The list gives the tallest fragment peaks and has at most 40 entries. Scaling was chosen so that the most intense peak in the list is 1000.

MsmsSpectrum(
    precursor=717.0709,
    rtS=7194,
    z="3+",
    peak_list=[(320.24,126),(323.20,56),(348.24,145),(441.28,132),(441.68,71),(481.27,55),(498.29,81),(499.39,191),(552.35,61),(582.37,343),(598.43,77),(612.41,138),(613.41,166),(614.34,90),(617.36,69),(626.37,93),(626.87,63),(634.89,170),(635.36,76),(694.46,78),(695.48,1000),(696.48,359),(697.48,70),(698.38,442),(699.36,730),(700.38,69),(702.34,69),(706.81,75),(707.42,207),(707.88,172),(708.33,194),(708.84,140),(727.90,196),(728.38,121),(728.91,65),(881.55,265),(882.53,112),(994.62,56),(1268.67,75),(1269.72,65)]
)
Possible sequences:
#1 FK[+304.2054]EANNFLWPFK[+304.2054] - 0.75
Annotated peaks: y3++ at 348.24; y4++ at 441.28; y5++ at 498.29; a2 at 552.35; y2 at 598.43; b8++ at 634.89; y3 at 695.48; y3 13C at 696.48; b9++ at 727.90; y4 at 881.55; y4 13C at 882.53; y5 at 994.62; b8 at 1268.67; b8 13C at 1269.72

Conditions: Species of origin: Homo sapiens. Streptavidin bead capture with biotinylated SST baits, acidic elution, TCEP reduction, 4-vinylpyridine alkylation, trypsin digestion, iTRAQ 8-plex labelling, pooled; C18 or high pH fractionation; nanoLC C18 on Orbitrap Fusion, SPS-MS3 (CID MS2, HCD MS3). The proteins were cleaved with trypsin. The instrument in this experiment was Orbitrap Fusion ETD; ions were fragmented by CID. Fragment m/z values are accurate only to about 0.5.